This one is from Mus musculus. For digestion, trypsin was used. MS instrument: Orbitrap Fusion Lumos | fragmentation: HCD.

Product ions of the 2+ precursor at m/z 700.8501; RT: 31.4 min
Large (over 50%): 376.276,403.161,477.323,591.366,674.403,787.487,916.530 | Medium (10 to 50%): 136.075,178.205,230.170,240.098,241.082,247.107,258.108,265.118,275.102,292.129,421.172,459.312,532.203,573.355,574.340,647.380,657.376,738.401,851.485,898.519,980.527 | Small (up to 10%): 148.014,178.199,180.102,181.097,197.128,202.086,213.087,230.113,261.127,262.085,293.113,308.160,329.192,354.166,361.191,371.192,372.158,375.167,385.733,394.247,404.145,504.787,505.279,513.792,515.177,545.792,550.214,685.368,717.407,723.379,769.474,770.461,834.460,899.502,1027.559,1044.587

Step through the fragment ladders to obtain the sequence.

The uncharged mass of the precursor at m/z 700.8501 (2+) is 1399.686 Da.

y ladder, read from the C-terminal end, beginning with water plus a proton (19.018):
y1 376.276: +357.258 = K(+229.16)
y2 477.323: +101.047 = T
y3 591.366: +114.043 = N
y4 738.401: +147.035 = M(+15.99)
y5 851.485: +113.084 = L/I
y6 980.527: +129.042 = E
Subtract the last y ion from the whole peptide (MH+): 420.17 = a stretch of undetermined residues

Stepping through the b ions from the N-terminus, beginning from a proton (1.007):
b2 293.113: +292.106 = a gap that may be E + Y (this step gives no order)
b3 421.172: +128.059 = Q
b4 550.214: +129.042 = E

Partial sequence: [292.106 Da]QELM[+15.9949]NTK[+229.1629]. Mass does not tell L from I, so L stands for either.

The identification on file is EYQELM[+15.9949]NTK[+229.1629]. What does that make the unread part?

Gap 292.106 -> EY (292.106)
Peptide mass: 1399.686 Da (calculated).

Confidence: 0.99
Fragment annotation:
* 674.40 = y4-CH4SO+
* 591.37 = y3+
* 787.49 = y5-CH4SO+
* 376.28 = y1+
* 403.16 = b3-H2O+
* 477.32 = y2+
* 916.53 = y6-CH4SO+
* 738.40 = y4+
* 265.12 = a2+
* 258.11 = internal QE
* 230.17 = tag ion
* 275.10 = b2-H2O+
* 851.49 = y5+
* 136.08 = Imm-Y
* 574.34 = y3-NH3+
* 421.17 = b3+
* 292.13 = internal YQ
* 532.20 = b4-H2O+
* 980.53 = y6+
* 240.10 = internal QE-H2O
* 459.31 = y2-H2O+
* 573.36 = y3-H2O+
* 545.79 = y7-H2O++
* 293.11 = b2+
* 371.19 = internal QEL
* 550.21 = b4+
* 1044.59 = y7-CH4SO+
* 230.11 = internal QE-CO
* 834.46 = y5-NH3+
* 404.15 = b3-NH3+
* 375.17 = internal LM[+15.9949]N
* 361.19 = y4-NH3++
* 261.13 = internal LM[+15.9949]
* 262.09 = internal M[+15.9949]N